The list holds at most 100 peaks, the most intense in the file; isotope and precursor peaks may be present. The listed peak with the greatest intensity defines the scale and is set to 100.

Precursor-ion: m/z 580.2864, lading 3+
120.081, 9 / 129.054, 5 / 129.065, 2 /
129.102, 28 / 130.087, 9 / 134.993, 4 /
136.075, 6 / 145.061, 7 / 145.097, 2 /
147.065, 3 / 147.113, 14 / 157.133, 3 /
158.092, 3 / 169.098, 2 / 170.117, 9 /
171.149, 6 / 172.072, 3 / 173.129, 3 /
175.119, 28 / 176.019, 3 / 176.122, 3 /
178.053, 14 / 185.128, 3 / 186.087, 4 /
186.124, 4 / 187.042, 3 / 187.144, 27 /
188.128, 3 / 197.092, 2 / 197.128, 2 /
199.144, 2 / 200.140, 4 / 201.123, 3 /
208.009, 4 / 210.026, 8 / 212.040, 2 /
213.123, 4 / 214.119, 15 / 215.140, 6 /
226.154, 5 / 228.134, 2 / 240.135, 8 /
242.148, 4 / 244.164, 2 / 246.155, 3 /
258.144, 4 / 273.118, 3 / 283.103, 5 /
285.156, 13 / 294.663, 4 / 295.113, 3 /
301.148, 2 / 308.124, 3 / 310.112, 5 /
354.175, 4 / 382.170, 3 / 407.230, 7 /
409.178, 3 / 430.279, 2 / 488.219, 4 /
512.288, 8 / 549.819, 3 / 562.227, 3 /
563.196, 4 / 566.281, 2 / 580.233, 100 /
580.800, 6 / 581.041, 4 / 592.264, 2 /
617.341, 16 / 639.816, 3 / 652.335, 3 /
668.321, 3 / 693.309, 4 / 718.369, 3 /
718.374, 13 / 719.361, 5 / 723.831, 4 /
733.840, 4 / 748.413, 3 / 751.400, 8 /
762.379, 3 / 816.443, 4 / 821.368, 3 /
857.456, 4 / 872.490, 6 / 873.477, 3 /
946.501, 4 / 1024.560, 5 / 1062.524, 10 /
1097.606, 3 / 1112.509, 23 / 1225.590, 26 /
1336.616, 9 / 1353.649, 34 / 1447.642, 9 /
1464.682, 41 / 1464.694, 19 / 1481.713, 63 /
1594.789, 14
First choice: [Carbamyl]-TIQQIHEEEERQR, probable, 85%
Mods: carbamylation on the N-terminus
Calculated mass: 1737.8394 Da
Precursor mass error: -1.2 ppm
Organism: Saccharomyces cerevisiae
Neutral mass: 1737.837 Da
Order taken from the database: H6-E9, E10-Q12
Identified fragments: b1 at 145.061, y1-NH3 at 158.092, y1 at 175.119, y1 M+1 at 176.122, b2-H2O at 240.135, b2 at 258.144, y4 2+ at 294.663, y10-H2O 2+ at 668.321, y8 at 1112.509, y9 at 1225.590, y10-NH3 at 1336.616, y10 at 1353.649, y11-NH3 at 1464.682, y11 at 1481.713, y12 at 1594.789

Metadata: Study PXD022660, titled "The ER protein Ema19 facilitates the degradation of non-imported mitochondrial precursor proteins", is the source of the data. Species in the dataset: Chlamydomonas reinhardtii and Saccharomyces cerevisiae. Sample details: material: cell lysate; medium: full medium with 2% glucose; extract: GFP-Trap co-immunoprecipitation, on-bead tryptic digest. Proteins were subjected to digestion with trypsin. Acquisition was done on Q Exactive HF. Charge deconvolution was applied to those fragments whose charge was readable.